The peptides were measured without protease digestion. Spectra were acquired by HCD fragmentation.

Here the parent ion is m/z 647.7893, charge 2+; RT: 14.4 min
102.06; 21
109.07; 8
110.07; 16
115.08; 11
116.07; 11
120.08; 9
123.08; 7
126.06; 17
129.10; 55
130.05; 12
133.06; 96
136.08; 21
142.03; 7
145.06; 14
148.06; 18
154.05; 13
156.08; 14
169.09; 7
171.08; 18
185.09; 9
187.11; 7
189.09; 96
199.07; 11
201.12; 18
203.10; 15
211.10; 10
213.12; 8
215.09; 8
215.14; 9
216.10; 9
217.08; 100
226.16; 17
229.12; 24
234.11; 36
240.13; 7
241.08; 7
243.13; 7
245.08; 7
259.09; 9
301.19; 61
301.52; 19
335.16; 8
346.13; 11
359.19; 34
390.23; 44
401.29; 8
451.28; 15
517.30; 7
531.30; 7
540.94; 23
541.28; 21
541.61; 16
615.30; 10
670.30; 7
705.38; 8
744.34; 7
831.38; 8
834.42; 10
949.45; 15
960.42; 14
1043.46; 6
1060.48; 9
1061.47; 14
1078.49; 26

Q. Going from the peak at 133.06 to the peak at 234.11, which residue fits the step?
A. Between the peaks lies a gap of 101.05, matching threonine (T), for which the residue mass is 101.05.

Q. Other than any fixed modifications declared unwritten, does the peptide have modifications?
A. None to report.

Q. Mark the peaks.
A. 133.06 -> y(1); 234.11 -> y(2); 335.16 -> y(3); 705.38 -> y(6); 834.42 -> y(7); 949.45 -> y(8); 1078.49 -> y(9); 217.08 -> b(2); 346.13 -> b(3); 831.38 -> b(7); 960.42 -> b(8); 1061.47 -> b(9); 216.10 -> y(2)-H2O; 1060.48 -> y(9)-H2O; 199.07 -> b(2)-H2O; 1043.46 -> b(9)-H2O; 189.09 -> a(2); 102.06 -> imm(E)

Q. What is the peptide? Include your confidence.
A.
1. SEEDEKLETTN (confidence 0.99)

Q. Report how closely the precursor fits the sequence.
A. Compared with the calculated m/z (647.7859), the error amounts to +5.3 ppm.

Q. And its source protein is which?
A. Transmembrane protein 65 (Tmem65, Q4VAE3), residues 224 to 234.